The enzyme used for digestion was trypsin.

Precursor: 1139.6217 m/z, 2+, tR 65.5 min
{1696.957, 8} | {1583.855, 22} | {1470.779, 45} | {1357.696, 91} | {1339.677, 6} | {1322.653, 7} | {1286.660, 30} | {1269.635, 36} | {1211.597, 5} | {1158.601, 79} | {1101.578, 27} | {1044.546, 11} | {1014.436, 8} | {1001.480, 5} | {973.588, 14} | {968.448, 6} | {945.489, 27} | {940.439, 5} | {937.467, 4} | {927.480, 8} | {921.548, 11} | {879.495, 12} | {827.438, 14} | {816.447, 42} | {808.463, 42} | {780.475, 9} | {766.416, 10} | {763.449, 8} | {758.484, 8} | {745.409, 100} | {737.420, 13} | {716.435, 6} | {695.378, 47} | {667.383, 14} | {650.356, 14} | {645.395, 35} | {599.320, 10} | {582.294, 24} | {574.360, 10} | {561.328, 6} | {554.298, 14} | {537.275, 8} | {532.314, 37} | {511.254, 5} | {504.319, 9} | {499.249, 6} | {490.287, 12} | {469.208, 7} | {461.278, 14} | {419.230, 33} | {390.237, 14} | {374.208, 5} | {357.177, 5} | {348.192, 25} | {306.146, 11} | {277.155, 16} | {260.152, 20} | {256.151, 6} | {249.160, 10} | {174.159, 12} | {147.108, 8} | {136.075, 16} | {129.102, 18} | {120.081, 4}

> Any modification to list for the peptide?
No, none to report.

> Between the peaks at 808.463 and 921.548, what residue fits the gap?
gap=113.085; residue=leucine or isoleucine (L/I); residue mass=113.084

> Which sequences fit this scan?
YLAAYLLIAQGGVEAPSATEIK (prob. 0.99)

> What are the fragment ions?
129.102 → y1-H2O
136.075 → immonium Y
249.160 → a2
277.155 → b2
306.146 → AAY internal
348.192 → b3
357.177 → GVEA internal
390.237 → YLL internal
419.230 → b4
461.278 → AYLL internal
490.287 → y4
554.298 → a5
561.328 → y5
582.294 → b5
667.383 → a6
695.378 → b6
745.409 → y7
808.463 → b7
816.447 → y8
921.548 → b8
927.480 → y9-H2O
945.489 → y9
1101.578 → y11
1158.601 → y12
1269.635 → y13-NH3
1286.660 → y13
1339.677 → y14-H2O
1357.696 → y14
1470.779 → y15
1583.855 → y16
1696.957 → y17

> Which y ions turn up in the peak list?
y4, y5, y7, y8, y9, y11, y12, y13, y14, y15, y16 and y17.